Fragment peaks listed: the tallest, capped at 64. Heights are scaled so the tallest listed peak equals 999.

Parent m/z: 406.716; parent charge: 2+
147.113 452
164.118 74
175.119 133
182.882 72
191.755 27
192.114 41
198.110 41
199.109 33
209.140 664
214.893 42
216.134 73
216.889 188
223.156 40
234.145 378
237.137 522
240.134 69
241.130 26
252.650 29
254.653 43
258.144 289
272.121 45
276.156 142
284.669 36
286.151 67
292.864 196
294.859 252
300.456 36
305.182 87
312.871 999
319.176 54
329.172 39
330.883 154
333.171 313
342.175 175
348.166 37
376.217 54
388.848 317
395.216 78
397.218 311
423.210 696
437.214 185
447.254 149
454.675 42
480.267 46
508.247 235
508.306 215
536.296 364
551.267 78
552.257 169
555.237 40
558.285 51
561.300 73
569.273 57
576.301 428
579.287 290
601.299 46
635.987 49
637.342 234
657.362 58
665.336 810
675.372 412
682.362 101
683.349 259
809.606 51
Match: HVEAAASK
How sure: firm, 99%
Alternative assignments: none close
Modified residues: none
Calculated monoisotopic mass: 811.4188 Da
Intensity explained: 35%
Backbone bonds with an ion: 7 of 7
Taxon: Arabidopsis thaliana
Neutral mass: 811.417 Da
Stretches of unproven order: none
Fragment ions:
147.113 452 y1
164.118 74 unassigned
175.119 133 unassigned
182.882 72 unassigned
191.755 27 unassigned
192.114 41 unassigned
198.110 41 unassigned
199.109 33 unassigned
209.140 664 a2
214.893 42 unassigned
216.134 73 y2-H2O
216.889 188 unassigned
223.156 40 unassigned
234.145 378 y2
237.137 522 b2
240.134 69 unassigned
241.130 26 unassigned
252.650 29 unassigned
254.653 43 unassigned
258.144 289 unassigned
272.121 45 unassigned
276.156 142 unassigned
284.669 36 unassigned
286.151 67 unassigned
292.864 196 unassigned
294.859 252 unassigned
300.456 36 unassigned
305.182 87 y3
312.871 999 unassigned
319.176 54 unassigned
329.172 39 unassigned
330.883 154 unassigned
333.171 313 unassigned
342.175 175 unassigned
348.166 37 b3-H2O
376.217 54 y4
388.848 317 unassigned
395.216 78 unassigned
397.218 311 unassigned
423.210 696 unassigned
437.214 185 b4
447.254 149 y5
454.675 42 unassigned
480.267 46 unassigned
508.247 235 b5
508.306 215 unassigned
536.296 364 unassigned
551.267 78 unassigned
552.257 169 unassigned
555.237 40 unassigned
558.285 51 y6-H2O
561.300 73 unassigned
569.273 57 unassigned
576.301 428 y6
579.287 290 b6
601.299 46 unassigned
635.987 49 unassigned
637.342 234 unassigned
657.362 58 y7-H2O
665.336 810 unassigned
675.372 412 y7
682.362 101 unassigned
683.349 259 unassigned
809.606 51 unassigned

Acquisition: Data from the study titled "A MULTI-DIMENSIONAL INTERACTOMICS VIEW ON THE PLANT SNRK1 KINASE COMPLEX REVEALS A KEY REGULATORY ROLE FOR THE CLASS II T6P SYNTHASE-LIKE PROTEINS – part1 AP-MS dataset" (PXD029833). The sample derives from Arabidopsis thaliana. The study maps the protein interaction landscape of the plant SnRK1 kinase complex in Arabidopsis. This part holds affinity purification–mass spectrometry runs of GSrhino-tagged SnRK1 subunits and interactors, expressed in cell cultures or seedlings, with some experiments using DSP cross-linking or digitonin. The digest was prepared with trypsin.